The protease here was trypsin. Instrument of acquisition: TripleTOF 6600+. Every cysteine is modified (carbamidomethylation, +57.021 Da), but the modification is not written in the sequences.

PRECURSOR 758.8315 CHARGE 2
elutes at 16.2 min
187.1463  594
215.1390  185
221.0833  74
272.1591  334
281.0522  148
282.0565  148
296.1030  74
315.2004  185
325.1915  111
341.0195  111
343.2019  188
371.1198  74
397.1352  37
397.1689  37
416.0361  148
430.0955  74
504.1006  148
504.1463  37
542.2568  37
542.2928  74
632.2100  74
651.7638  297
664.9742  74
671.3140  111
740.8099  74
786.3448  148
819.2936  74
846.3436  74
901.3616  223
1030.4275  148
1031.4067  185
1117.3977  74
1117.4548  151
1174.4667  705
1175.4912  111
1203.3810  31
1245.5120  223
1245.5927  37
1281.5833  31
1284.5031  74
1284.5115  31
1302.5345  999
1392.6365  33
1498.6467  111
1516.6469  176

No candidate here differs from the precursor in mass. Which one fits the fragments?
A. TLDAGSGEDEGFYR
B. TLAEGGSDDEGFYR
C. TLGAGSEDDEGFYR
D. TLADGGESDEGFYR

Option C.

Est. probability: 99%
Fragment annotation:
| m/z | ion |
|---|---|
| 671.3140 | y5 |
| 786.3448 | y6 |
| 901.3616 | y7 |
| 1030.4275 | y8 |
| 1117.4548 | y9 |
| 1174.4667 | y10 |
| 1245.5120 | y11 |
| 1302.5345 | y12 |
| 651.7638 | y12++ |
| 215.1390 | b2 |
| 272.1591 | b3 |
| 343.2019 | b4 |
| 846.3436 | b9 |
| 1284.5115 | y12-H2O |
| 325.1915 | b4-H2O |
| 187.1463 | a2 |
| 315.2004 | a4 |